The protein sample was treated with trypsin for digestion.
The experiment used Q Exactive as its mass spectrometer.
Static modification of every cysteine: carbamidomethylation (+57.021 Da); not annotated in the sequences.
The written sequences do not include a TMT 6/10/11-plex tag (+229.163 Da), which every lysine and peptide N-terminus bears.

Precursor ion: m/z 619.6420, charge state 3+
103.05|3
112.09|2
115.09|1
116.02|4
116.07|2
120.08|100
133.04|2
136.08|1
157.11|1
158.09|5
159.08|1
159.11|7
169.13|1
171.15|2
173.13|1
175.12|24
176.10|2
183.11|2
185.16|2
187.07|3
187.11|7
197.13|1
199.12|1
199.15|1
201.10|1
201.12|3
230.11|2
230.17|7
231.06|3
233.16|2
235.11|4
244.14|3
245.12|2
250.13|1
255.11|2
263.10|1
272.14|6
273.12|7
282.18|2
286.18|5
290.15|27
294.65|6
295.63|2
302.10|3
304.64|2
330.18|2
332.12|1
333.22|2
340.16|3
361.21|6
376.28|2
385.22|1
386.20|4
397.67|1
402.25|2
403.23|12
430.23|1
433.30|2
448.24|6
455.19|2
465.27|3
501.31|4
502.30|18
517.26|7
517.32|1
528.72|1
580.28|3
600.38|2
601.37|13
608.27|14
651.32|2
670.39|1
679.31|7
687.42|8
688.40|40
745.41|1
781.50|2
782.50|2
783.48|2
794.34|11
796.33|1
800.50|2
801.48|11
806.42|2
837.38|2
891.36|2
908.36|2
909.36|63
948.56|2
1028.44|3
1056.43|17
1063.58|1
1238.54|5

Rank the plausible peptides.
MSCADDFLSVVLN[+0.9840]R
Confidence: 99%

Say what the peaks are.
175.12 y1 +R; 290.15 y2 +N[+0.9840]; 403.23 y3 +L; 502.30 y4 +V; 601.37 y5 +V; 688.40 y6 +S; 801.48 y7 +L; 948.56 y8 +F; 1063.58 y9 +D; 361.21 b1 +M; 448.24 b2 +S; 608.27 b3 +C; 679.31 b4 +A; 794.34 b5 +D; 909.36 b6 +D; 1056.43 b7 +F; 157.11 y1-18; 158.09 y1-17; 272.14 y2-18; 273.12 y2-17; 385.22 y3-18; 386.20 y3-17; 670.39 y6-18; 430.23 b2-18; 891.36 b6-18; 1238.54 b9-18; 333.22 a1; 580.28 a3; 651.32 a4; 1028.44 a7; 159.08 internal-AD-28; 159.11 internal-SV-28; 171.15 internal-VV-28; 173.13 internal-LS-28; 183.11 internal-LS-18; 187.07 internal-AD; 187.11 internal-SV; 199.15 internal-VV; 201.12 internal-LS; 231.06 internal-DD; 235.11 internal-DF-28; 263.10 internal-DF; 286.18 internal-SVV; 302.10 internal-ADD; 112.09 immonium R-17; 120.08 immonium F; 133.04 immonium C(cam); 230.17 intact tag

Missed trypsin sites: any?
No missed cleavages.